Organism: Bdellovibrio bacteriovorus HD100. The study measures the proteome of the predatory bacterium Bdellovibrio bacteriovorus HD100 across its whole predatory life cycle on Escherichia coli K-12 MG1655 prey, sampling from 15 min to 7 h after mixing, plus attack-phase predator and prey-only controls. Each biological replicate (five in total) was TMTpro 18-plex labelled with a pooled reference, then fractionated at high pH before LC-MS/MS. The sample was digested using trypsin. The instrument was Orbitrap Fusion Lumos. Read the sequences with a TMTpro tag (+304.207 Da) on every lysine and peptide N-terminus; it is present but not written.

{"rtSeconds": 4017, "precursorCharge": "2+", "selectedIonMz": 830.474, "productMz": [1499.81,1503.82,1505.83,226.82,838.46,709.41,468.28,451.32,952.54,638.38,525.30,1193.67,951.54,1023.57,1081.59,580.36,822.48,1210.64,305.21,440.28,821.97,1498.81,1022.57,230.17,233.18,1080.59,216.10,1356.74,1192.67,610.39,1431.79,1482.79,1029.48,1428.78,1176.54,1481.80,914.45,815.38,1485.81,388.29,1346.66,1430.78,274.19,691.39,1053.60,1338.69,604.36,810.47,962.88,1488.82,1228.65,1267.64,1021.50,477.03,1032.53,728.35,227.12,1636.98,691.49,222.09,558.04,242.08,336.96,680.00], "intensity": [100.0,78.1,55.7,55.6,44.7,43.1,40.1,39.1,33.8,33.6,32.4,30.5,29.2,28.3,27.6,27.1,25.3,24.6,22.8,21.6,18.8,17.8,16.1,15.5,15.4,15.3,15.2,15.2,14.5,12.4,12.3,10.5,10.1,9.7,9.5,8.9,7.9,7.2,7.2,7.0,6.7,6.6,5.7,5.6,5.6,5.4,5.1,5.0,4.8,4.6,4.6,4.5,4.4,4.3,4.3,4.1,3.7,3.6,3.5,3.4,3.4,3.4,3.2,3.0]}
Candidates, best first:
1. YGIAEIEEK (very high, 99%)
Molecular formula: C63[13C]14H124N12[15N]4O23 | Monoisotopic mass: 1658.9376 Da | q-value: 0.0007 | Precursor neutral mass: 1658.933 Da | Order taken from the database: A4-E5
What each peak is:
- b5, 838.46
- b1, 468.28
- y1, 451.32
- b6 isotope, 952.54
- b3, 638.38
- b2, 525.30
- b6, 951.54
- y2, 580.36
- y4, 822.48
- tag ion, 305.21
- a1, 440.28
- y6, 1022.57
- b7, 1080.59
- y8, 1192.67
- a3, 610.39
- y3-H2O, 691.39
- a5, 810.47